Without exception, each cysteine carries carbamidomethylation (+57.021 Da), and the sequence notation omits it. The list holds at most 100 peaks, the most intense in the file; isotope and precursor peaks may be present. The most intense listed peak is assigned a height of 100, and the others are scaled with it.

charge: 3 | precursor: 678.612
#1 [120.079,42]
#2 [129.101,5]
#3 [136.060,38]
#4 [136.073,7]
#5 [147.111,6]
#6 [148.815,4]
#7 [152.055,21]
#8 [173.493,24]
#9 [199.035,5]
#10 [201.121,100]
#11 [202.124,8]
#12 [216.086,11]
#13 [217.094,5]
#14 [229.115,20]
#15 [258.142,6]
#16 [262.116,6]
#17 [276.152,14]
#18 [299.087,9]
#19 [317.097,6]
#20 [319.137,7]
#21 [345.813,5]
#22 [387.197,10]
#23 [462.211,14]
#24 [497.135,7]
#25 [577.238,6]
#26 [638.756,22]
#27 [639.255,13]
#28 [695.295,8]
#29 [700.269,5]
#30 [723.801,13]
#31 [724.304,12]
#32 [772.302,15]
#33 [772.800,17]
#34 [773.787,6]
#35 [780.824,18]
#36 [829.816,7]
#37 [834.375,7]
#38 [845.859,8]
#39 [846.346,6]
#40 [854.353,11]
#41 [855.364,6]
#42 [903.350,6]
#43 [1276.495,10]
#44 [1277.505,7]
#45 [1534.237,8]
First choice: DLFNGLDS[Phospho]EEEKDGEEK
Estimated confidence: confident
Modifications: phosphorylation on S8 | Molecular formula: C81H125N20O39P | Calculated mass: 2032.8150 Da | Matched intensity: 65% | Bonds covered: 8 of 16 | Source protein: LysM and putative peptidoglycan-binding domain-containing protein 1 (LYSMD1, Q96S90) | Location: 92-108 | Residues the ladder does not order: D1-L2, G5-E10, E11-K12, G14-E15
Annotated peaks:
120.079 → imm. F
129.101 → y1-H2O+
147.111 → y1+
201.121 → a2+
202.124 → a2+ isotope
229.115 → b2+
258.142 → y2-H2O+
262.116 → internal-FN
276.152 → y2+
319.137 → internal-FNG
462.211 → y4+
577.238 → y5+
638.756 → y11-H3PO4++
639.255 → y11-H3PO4++ isotope
695.295 → y12-H3PO4++
723.801 → y13-H3PO4++
724.304 → y13-H3PO4++ isotope
772.800 → y13++
780.824 → y14-H3PO4++
829.816 → y14++
834.375 → y7+
854.353 → y15-H3PO4++
903.350 → y15++
1276.495 → y11-H3PO4+
1277.505 → y11-H3PO4+ isotope

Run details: The analysed material came from Homo sapiens. Measurements were performed with Orbitrap Fusion as the instrument.